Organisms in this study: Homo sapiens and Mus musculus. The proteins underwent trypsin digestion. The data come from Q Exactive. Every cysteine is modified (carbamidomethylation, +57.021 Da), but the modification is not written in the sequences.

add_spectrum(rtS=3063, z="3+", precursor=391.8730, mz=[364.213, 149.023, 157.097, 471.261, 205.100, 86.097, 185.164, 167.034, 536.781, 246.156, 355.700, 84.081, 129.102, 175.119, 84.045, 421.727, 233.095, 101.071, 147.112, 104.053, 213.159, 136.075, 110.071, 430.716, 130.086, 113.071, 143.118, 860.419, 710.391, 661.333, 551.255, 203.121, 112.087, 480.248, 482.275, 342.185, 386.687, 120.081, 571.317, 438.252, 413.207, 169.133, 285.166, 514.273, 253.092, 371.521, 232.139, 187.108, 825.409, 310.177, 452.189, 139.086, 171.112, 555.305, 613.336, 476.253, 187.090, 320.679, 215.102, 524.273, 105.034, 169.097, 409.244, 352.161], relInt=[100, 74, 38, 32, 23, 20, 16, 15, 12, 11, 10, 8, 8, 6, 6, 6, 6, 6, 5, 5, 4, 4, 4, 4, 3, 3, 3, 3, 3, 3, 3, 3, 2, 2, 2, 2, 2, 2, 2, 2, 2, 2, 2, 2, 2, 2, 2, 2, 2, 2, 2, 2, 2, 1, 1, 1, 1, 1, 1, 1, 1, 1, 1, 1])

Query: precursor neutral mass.
Taking the proton mass 1.00728 off the m/z and then multiplying by 3 gives 1172.597 Da.

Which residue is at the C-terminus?
That is arginine (R).

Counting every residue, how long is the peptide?
It has 10 residues.

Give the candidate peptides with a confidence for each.
TMVDPVREAR
Confidence: 99%
Runners-up: nothing close

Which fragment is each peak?
Imm-E-H2O (84.05); Imm-M (104.05); Imm-R-NH3 (112.09); y1 (175.12); internal-VD-CO (187.11); a2 (205.10); internal-VD (215.10); b2 (233.10); y2 (246.16); y6-NH3²⁺ (355.70); y6²⁺ (364.21); y7²⁺ (421.73); y8²⁺ (471.26); internal-PVRE (482.28); y4-NH3 (514.27); y9²⁺ (536.78); y5-NH3 (613.34); y6-NH3 (710.39)
Likely interfering peptide: VLVAQHDVYK, charge 3, m/z 391.22; its peaks: y1 (147.11); b2 (213.16); y2 (310.18); y3 (409.24); y4 (524.27); y5 (661.33); y7 (860.42)